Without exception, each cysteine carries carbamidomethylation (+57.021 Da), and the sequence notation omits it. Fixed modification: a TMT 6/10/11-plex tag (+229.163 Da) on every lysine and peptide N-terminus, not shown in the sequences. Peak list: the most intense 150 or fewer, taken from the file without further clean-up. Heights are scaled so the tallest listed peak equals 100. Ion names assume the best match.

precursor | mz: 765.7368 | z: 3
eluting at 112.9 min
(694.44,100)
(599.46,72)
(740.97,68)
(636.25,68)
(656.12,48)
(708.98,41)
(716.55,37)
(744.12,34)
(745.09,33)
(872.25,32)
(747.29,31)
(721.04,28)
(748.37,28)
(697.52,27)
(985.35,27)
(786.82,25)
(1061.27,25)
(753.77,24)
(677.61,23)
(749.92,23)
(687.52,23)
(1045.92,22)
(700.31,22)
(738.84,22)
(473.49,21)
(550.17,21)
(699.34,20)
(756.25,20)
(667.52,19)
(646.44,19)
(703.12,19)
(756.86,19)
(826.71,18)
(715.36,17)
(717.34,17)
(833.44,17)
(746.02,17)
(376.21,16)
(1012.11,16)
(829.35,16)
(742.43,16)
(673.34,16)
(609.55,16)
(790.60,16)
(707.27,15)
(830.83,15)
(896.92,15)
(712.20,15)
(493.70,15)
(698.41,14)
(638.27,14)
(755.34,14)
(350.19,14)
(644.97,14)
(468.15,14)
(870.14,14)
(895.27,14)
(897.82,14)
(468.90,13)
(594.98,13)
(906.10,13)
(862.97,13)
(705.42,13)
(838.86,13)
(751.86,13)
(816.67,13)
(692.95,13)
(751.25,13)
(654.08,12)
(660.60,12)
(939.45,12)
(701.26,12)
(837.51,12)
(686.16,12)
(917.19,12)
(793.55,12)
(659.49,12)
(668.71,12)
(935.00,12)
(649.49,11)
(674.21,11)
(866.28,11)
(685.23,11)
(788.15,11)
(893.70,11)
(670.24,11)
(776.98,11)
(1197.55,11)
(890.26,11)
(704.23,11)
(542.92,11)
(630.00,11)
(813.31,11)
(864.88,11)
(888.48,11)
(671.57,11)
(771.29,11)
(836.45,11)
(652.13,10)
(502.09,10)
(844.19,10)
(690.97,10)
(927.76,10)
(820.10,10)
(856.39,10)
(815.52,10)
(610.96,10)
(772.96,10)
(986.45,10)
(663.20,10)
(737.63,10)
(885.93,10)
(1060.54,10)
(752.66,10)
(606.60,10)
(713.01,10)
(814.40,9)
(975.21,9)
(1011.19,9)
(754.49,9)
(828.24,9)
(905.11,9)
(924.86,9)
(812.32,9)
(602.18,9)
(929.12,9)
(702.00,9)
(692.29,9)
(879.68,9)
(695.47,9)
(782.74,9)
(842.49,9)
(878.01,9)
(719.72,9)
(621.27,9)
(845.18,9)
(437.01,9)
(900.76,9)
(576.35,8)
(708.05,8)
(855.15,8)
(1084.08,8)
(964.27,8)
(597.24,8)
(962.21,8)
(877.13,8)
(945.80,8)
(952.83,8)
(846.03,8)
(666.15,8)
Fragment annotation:
- 599.46: b8++
- 656.12: b9++
- 744.12: y6 or b4
- 872.25: y7
- 985.35: y8
- 833.44: b12++
- 502.09: y4
- 986.45: y8 13C
- 663.20: y11++ or b10-H3PO4++
- 945.80: b14-H2O++
Proposed sequence: LSFS[Phospho]PENILIQNQDIVR, medium, 80% / LS[Phospho]FSPENILIQNQDIVR, very low, 10%
The fragments leave the site open.
Protein: Little elongation complex subunit 1 (ICE1, Q9Y2F5)
Species: Homo sapiens
Observed mass: 2294.189 Da

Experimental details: Source organism: Homo sapiens. Recorded for this sample: strain: HEK293T; material: cells; extract: phosphopeptide enrichment (Fe-NTA); fraction: 1. The proteins underwent trypsin digestion. MS/MS on Orbitrap Fusion Lumos, fragmentation by CID. Fragment tolerance: 0.5 m/z.